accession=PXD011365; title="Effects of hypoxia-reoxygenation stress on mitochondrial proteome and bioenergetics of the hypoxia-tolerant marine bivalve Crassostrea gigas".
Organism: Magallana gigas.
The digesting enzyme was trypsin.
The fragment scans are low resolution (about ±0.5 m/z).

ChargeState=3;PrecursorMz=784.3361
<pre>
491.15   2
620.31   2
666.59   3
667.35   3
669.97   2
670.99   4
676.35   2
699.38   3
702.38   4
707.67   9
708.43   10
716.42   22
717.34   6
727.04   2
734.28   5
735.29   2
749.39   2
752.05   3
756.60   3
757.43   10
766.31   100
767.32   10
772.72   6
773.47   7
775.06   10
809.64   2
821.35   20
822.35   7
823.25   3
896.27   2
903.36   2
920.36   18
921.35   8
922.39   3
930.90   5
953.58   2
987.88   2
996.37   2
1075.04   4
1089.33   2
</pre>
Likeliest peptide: MANEDDNKGNENVVSNEMANR
Match probability: 0.99
Modified residues: none; Calculated monoisotopic mass: 2349.9914 Da; Backbone bonds with an ion: 10 of 20; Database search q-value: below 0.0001; Order taken from the database: M1-A2, N3-E4, N7-N10, E11-V13, A19-R21
Assignments: y4 at 491.15 | y5 at 620.31 | b6 at 676.35 | b13-H2O 2+ or b13-NH3 2+ at 707.67 | y13-H2O 2+ at 708.43 | b13 2+ at 716.42 | y6 at 734.28 | y6 13C at 735.29 | b14 2+ at 766.31 | y7 at 821.35 | y7 13C at 822.35 | y8-NH3 at 903.36 | y8 at 920.36 | y8 13C at 921.35 | b17 2+ at 930.90 | y17 2+ at 953.58 | b18 2+ at 996.37 | y19 2+ at 1075.04 | b10 at 1089.33